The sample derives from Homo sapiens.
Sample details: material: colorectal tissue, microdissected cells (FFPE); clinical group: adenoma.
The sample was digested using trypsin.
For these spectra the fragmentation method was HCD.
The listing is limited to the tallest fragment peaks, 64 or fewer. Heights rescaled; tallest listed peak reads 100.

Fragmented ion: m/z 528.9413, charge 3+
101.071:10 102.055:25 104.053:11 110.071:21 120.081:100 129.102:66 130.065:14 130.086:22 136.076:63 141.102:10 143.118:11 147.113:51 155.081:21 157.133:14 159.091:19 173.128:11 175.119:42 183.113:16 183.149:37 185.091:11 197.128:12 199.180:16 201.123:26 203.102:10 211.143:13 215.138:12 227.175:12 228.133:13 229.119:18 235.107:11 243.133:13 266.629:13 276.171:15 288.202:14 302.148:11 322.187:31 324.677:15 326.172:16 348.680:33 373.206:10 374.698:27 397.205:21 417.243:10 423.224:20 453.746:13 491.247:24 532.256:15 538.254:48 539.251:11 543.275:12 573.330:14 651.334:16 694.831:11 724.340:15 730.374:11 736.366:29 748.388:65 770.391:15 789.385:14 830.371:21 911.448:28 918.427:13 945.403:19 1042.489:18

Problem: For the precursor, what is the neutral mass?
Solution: The expression (m/z − 1.00728) × 3 evaluates to 1583.802 Da.

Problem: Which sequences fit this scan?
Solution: LPGFKMYPIDFEK (prob. 0.99)

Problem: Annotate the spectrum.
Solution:
ion	m/z
imm. F	120.081
y1-H2O	129.102
y6	748.388
imm. Y	136.076
y1	147.113
y4	538.254
a2	183.149
y12++	736.366
y7	911.448
y6++	374.698
int(ID-CO)	201.123
imm. E	102.055
y12+++	491.247
y1-NH3	130.086
int(PG)	155.081
y3	423.224
y8	1042.489
int(ID)	229.119
y5++	326.172
y5	651.334
int(FK)	276.171
b2	211.143
int(PGF)	302.148
imm. M	104.053
y6-H2O	730.374